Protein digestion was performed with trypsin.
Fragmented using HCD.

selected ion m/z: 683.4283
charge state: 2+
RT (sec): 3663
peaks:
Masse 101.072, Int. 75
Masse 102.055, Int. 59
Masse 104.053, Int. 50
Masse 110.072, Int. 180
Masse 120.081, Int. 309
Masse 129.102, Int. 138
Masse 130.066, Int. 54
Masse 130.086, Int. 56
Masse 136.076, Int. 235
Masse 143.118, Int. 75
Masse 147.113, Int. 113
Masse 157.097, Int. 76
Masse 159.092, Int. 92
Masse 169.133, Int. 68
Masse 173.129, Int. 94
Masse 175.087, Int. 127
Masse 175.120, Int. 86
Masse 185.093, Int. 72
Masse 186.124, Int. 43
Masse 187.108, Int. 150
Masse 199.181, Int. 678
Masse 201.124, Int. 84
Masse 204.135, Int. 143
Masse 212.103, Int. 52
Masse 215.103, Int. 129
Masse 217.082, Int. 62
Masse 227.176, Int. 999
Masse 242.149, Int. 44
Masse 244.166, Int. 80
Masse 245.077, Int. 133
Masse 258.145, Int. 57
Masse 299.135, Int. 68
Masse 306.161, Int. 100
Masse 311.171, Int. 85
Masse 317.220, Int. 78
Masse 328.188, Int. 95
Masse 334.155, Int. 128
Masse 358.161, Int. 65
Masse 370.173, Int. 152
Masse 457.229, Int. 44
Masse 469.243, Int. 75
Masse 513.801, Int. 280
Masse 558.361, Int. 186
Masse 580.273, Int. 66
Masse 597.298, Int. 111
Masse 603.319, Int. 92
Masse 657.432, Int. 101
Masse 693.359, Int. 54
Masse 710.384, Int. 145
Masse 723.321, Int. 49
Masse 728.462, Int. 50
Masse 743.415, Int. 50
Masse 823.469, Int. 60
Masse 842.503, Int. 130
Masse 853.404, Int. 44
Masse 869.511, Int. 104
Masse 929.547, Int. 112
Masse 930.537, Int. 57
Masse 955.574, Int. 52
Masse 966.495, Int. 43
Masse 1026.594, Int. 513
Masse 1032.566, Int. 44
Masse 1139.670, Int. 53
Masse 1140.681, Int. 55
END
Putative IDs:
1) ILIPSNAVGAIIGK, 0.99
Formula: C63H112N16O17; Precursor mass error: +2.1 ppm; Cleavages seen: 10 of 13; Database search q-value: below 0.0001; Residues whose order the peaks leave open: G9-I11
Annotation:
227.176	b2
199.181	a2
1026.594	y11
513.801	y11++
558.361	y6
370.173	int. PSNA
187.108	y2-NH3
204.135	y2
129.102	y1-H2O
842.503	y9
147.113	y1
929.547	y10
657.432	y7
317.220	y3
157.097	int. VG
469.243	int. PSNAV
185.093	int. PS
299.135	int. PSN
130.086	y1-NH3
1140.681	y12 13C
1139.670	y12
728.462	y8
242.149	int. GAI
186.124	y2-H2O